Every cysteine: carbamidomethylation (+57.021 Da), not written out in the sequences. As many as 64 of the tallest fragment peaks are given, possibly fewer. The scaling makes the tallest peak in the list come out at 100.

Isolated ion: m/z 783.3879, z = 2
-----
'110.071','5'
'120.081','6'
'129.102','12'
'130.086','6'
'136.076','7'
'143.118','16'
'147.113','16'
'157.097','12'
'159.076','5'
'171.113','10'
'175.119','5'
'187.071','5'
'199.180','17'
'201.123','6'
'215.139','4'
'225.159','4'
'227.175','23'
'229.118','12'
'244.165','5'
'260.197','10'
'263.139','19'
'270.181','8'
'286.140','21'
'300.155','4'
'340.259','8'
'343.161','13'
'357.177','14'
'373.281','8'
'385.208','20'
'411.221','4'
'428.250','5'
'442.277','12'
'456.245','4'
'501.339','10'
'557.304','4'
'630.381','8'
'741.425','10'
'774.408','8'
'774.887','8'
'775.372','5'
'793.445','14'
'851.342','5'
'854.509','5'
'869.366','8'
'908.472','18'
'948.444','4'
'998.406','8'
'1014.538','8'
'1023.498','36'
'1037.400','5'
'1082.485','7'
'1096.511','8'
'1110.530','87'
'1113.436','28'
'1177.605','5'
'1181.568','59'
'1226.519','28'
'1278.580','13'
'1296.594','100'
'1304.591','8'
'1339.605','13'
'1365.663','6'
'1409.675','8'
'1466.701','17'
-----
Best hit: LLILDESDEM(+31.99)LSR (confidence 0.85)
Chemical formula: C65H112N16O26S; Calculated mass: 1564.7654 Da; Mass error: -2.7 ppm; Intensity explained: 16%; Bond coverage: 6 of 12; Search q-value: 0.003; Residues the ladder does not order: S7-S12
Labelled peaks: 175.12 (y1), 199.18 (a2), 227.18 (b2), 340.26 (b3), 869.37 (y7), 998.41 (y8), 1113.44 (y9), 1226.52 (y10), 1339.61 (y11)

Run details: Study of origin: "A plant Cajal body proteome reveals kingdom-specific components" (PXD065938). Organism: Nicotiana benthamiana. Experimental condition: material: leaf nuclear fractions and isolated Cajal bodies; extract: fluorescence-activated sorted nuclei and particles, crosslink reversed; method: label-free, Orbitrap Exploris 480, top20 HCD; pooled peak list. Protease used: trypsin. The software merged each recognised isotope cluster into one peak at charge 1.